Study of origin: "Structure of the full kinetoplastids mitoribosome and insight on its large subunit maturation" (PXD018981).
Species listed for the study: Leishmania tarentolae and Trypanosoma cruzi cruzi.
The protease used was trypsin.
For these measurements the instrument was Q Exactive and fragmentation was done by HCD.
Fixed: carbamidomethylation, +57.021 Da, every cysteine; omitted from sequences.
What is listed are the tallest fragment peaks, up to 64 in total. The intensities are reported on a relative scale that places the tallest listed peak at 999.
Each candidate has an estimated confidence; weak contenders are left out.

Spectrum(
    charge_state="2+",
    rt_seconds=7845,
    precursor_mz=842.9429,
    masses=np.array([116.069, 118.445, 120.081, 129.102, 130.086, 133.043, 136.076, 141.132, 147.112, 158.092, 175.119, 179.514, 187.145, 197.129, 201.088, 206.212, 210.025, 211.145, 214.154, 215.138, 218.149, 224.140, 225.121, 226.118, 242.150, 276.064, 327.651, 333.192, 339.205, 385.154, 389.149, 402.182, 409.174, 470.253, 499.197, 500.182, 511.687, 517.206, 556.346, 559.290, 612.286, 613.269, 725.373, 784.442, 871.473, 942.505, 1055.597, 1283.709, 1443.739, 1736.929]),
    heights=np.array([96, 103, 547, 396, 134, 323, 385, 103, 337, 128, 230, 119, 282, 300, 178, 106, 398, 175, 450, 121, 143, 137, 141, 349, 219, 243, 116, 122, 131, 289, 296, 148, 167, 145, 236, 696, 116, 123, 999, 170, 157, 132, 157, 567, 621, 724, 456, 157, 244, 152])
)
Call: QLCDLLASPMPQLAK
Certainty: confident
Molecular formula: C73H125N19O22S2 | Bond coverage: 10 of 14 | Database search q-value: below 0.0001 | Protein: Kinetoplast ribosomal PPR-repeat containing protein 3 (LtaPh_2005300, A0A640KF90) | Location: 215-229
Identified fragments: 556.346 y5 | 942.505 y9 | 500.182 b4-17 | 871.473 y8 | 784.442 y7 | 1055.597 y10 | 214.154 a2 | 129.102 y1-18 | 226.118 int(PQ) | 147.112 y1 | 133.043 C(cam) immonium | 389.149 int(LCD) | 385.154 b3-17 | 1443.739 y13 | 276.064 int(CD) | 499.197 b4-18 | 242.150 b2 | 1283.709 y12 | 725.373 b6-18 | 612.286 b5-18 | 402.182 b3 | 218.149 y2 | 225.121 b2-17 | 224.140 b2-18 | 130.086 y1-17 | 613.269 b5-17 | 339.205 int(PQL) | 517.206 b4